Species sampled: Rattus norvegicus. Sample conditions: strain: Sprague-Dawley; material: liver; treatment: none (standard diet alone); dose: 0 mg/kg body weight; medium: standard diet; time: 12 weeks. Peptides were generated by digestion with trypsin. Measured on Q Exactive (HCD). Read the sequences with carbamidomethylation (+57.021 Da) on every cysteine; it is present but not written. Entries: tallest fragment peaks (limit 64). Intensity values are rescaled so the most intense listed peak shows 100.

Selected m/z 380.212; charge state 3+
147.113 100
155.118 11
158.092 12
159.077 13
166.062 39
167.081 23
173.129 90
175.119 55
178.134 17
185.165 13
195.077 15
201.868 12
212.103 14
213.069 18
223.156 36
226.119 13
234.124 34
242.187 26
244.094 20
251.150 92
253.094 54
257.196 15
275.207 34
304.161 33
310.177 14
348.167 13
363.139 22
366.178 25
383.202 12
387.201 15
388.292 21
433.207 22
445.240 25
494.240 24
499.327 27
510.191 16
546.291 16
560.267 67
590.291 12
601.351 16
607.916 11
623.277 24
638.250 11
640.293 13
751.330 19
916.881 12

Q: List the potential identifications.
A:
#1 LHDQEQLKK 0.99

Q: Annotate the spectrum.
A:
ion	m/z
y_1+	147.113
a_2+	223.156
b_2+	251.150
y_2-H2O+	257.196
y_2+	275.207
b_3-H2O+	348.167
b_3+	366.178
y_3+	388.292
b_4+	494.240
y_4-NH3+	499.327
internal-HDQE	510.191
b_5+	623.277
b_6+	751.330

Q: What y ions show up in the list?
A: y1, y2 and y3.

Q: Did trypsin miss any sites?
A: missed=1; after K8.